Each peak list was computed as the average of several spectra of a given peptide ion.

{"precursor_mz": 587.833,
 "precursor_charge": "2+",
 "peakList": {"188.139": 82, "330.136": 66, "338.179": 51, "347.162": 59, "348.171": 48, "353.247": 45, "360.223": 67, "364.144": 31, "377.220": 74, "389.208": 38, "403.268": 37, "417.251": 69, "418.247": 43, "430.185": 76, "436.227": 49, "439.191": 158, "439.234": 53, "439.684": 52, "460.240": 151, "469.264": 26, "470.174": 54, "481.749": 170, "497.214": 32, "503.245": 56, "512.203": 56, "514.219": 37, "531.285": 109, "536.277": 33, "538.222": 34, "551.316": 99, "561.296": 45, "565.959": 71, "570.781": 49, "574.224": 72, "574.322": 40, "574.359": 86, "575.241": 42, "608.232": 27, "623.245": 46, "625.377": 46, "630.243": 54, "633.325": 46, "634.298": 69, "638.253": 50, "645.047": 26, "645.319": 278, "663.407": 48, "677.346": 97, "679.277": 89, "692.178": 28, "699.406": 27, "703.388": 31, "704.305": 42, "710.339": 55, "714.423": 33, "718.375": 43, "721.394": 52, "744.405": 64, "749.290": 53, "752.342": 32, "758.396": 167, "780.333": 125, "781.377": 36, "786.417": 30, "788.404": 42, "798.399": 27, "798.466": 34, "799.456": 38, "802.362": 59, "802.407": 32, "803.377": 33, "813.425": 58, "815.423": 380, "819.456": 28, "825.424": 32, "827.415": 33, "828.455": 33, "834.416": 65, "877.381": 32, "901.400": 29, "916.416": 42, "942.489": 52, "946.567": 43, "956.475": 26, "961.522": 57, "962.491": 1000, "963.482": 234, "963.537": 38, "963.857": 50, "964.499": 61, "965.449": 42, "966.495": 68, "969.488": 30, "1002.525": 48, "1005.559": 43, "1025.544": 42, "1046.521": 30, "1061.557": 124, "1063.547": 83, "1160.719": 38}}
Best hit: IVFGINALN(+0.98)GR
How sure: 0.99
Theoretical neutral mass: 1173.6506 Da
Backbone bonds with an ion: 7 of 10
Matched peaks:
y9	962.491
y8	815.423
y6	645.319
y9 isotope	963.482
y9++	481.749
y4	460.240
y10	1061.557
y5	531.285
b3	360.223
y3-NH3	330.136
y9 2nd isotope	964.499
y3	347.162
y8-NH3	798.399

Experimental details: The material is from Zea mays. Precursors were fragmented using CID.